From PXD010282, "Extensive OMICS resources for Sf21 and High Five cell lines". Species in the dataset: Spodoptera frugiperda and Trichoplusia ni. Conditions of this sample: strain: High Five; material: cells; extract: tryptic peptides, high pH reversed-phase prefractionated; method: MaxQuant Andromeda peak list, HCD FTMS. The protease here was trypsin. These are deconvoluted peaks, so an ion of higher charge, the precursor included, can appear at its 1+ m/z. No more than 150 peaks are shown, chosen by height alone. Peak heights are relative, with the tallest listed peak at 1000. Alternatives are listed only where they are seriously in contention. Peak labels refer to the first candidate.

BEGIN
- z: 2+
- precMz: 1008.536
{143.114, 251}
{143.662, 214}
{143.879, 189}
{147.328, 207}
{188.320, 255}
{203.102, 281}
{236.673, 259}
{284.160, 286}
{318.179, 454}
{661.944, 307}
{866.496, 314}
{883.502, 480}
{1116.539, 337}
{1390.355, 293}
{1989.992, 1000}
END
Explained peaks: 318.179 is y3 +NGK, 883.502 is y9, 203.102 is b2 +TT, 284.160 is b3-H2O
Likeliest peptide: TTVEDVLDFLGPVNVVNGK
Conf.: about even, 60%
Next best: n/a
Observed mass: 2015.057 Da